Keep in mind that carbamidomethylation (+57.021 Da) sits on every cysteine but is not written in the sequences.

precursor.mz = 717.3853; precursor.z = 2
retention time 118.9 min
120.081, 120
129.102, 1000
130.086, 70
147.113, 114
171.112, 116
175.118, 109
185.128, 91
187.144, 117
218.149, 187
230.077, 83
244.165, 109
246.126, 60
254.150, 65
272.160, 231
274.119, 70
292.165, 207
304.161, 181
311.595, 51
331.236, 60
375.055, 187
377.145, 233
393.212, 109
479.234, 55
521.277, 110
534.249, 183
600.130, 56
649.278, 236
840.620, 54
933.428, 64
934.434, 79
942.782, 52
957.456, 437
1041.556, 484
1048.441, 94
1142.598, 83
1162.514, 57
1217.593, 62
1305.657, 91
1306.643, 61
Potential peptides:
#1 KYTPNELQELAK	0.99
Calculated monoisotopic mass: 1432.7562 Da
Intensity explained: 52%
Backbone bonds with an ion: 6 of 11
Precursor neutral mass: 1432.756 Da
Residues the ladder does not order: P4-E9
Peak identities: 147.11 y(1); 218.15 y(2); 331.24 y(3); 1041.56 y(9); 521.28 y(9)^2; 1142.60 y(10); 1305.66 y(11); 292.17 b(2); 393.21 b(3); 129.10 y(1)-H2O; 130.09 y(1)-NH3; 957.46 b(8)-NH3; 479.23 b(8)-NH3^2

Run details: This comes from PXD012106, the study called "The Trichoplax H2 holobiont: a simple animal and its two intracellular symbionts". Species: Trichoplax sp. H2. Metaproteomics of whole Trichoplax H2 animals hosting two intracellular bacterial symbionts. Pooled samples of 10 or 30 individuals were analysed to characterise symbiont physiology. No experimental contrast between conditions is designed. Sample details: material: whole animals. Enzyme: trypsin. Instrument: Q Exactive (fragmentation by HCD).